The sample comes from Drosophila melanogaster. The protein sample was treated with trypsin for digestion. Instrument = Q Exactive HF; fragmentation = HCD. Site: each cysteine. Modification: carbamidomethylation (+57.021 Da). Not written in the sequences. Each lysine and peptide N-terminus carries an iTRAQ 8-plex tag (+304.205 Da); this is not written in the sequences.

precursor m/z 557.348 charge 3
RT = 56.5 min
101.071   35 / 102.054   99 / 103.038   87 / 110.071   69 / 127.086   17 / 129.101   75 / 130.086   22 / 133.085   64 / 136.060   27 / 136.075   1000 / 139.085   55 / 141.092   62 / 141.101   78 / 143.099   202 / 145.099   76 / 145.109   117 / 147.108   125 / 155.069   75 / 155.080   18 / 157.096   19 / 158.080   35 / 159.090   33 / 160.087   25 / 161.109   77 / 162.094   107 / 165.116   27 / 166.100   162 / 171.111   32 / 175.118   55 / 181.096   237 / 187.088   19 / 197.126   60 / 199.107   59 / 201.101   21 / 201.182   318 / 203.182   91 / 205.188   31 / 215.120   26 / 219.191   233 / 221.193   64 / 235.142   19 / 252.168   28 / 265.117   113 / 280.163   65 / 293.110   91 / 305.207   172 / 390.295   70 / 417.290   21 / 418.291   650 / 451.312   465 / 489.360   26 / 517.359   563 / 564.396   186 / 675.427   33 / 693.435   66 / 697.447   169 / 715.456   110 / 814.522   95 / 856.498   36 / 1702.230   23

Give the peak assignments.
136.075 -> immonium Y; 418.291 -> b1; 517.359 -> b2; 451.312 -> y1; 181.096 -> PT-H2O internal; 564.396 -> y2; 305.207 -> cleaved tag; 697.447 -> b4-H2O; 265.117 -> YE-CO internal; 715.456 -> b4; 102.054 -> immonium E; 814.522 -> b5; 293.110 -> YE internal; 390.295 -> a1; 693.435 -> y3; 197.126 -> VP internal; 199.107 -> PT internal; 856.498 -> y4; 675.427 -> y3-H2O; 171.111 -> PT-CO internal; 489.360 -> a2

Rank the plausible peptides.
1. IVPTVYELK, probability 0.99

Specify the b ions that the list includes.
b1, b2, b4 and b5.

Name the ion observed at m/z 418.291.
Ion: b1. m/z: 418.291. Corresponds to the first residue (I), charge 1+.

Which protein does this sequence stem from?
ACP53C14B (Acp53C14b, Q6GUS0), residues 53 to 61.